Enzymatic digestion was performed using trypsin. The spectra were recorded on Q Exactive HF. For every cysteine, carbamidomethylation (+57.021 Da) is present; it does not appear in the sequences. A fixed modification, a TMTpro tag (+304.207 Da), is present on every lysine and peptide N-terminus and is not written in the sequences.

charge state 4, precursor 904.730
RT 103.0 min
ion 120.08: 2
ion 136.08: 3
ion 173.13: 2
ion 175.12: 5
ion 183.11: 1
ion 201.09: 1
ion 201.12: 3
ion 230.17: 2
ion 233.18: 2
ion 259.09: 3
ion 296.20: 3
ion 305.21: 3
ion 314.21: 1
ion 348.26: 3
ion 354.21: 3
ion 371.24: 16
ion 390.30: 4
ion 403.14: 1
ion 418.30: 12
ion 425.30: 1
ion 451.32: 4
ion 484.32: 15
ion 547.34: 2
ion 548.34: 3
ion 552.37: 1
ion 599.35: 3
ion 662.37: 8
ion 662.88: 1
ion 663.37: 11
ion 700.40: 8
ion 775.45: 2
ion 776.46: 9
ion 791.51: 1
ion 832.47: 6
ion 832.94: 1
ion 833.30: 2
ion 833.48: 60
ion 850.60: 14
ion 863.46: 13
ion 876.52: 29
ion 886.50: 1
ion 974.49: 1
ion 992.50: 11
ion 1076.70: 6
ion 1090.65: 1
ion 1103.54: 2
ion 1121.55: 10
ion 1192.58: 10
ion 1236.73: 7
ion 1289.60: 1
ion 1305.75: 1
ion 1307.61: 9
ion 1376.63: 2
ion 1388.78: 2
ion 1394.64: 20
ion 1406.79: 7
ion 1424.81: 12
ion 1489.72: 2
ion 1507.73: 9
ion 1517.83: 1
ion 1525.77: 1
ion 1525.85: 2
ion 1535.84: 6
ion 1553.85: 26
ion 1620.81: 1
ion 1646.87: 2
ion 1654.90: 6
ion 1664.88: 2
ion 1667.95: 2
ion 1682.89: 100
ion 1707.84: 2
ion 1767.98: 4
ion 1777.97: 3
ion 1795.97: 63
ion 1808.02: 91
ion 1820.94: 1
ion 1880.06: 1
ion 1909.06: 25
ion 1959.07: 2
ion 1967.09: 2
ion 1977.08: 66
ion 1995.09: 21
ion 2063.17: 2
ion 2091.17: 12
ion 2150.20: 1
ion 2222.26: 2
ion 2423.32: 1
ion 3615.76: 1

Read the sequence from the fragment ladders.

Taking the precursor at m/z 904.730 with its charge of 4+, we get a neutral mass of 3614.891 Da.

Here is the y series, read from the C-terminus and starting from water plus a proton (19.018):
y1 175.12: +156.10 = R
y3 371.24: +196.12 = perhaps P + V (order unknown)
y4 484.32: +113.08 = L/I
y5 599.35: +115.03 = D
y6 700.40: +101.05 = T
y7 863.46: +163.06 = Y
y8 992.50: +129.04 = E
y9 1121.55: +129.05 = E
y10 1192.58: +71.03 = A
y11 1307.61: +115.03 = D
y12 1394.64: +87.03 = S
y13 1507.73: +113.09 = L/I
y14 1620.81: +113.08 = L/I
y15 1707.84: +87.03 = S
MH+ minus the last y ion: 1908.06 = a gap, left open

For the b series, read from the N-terminus and start from a proton (1.007):
b1 418.30: +417.29 = L/I with the terminal +304.21
b2 850.60: +432.30 = K(+304.21)
b4 1076.70: +226.10 = perhaps E + P (order unknown)
b5 1236.73: +160.03 = C(+57.02)
b7 1424.81: +188.08 = perhaps G + M, or S + T (order unknown)
b8 1553.85: +129.04 = E
b9 1682.89: +129.04 = E
b10 1795.97: +113.08 = L/I
b11 1909.06: +113.09 = L/I
b(n) 2222.26: +313.20 = a gap, left open

That gives LK[226.10]C[188.08]EELLSLLSDAEEYTDL[196.12]R; these steps do not settle the rest. Any L could be I.

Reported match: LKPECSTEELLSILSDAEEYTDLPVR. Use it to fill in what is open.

The gap of 226.10 is PE, calculated 226.095.
The gap of 188.08 is ST, calculated 188.080.
The gap of 196.12 is PV, calculated 196.121.
Peptide mass: 3614.889 Da (calculated).

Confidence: 0.99
Peak identities:
  136.08 imm Y
  173.13 internal LS-CO
  175.12 y1
  183.11 internal LS-H2O
  201.09 internal AE
  201.12 internal LS
  259.09 internal EE
  296.20 internal LLS-H2O
  305.21 cleaved tag
  314.21 internal LLS
  354.21 y3-NH3
  371.24 y3
  390.30 a1
  403.14 internal SDAE
  418.30 b1
  484.32 y4
  599.35 y5
  700.40 y6
  832.94 b9-H2O(2+)
  850.60 b2
  863.46 y7
  974.49 y8-H2O
  992.50 y8
  1076.70 b4
  1103.54 y9-H2O
  1121.55 y9
  1192.58 y10
  1236.73 b5
  1289.60 y11-H2O
  1305.75 b6-H2O
  1307.61 y11
  1376.63 y12-H2O
  1394.64 y12
  1406.79 b7-H2O
  1424.81 b7
  1489.72 y13-H2O
  1507.73 y13
  1525.85 a8
  1535.84 b8-H2O
  1553.85 b8
  1620.81 y14
  1654.90 a9
  1664.88 b9-H2O
  1682.89 b9
  1707.84 y15
  1767.98 a10
  1777.97 b10-H2O
  1795.97 b10
  1909.06 b11
  2091.17 b13-H2O
  2222.26 b14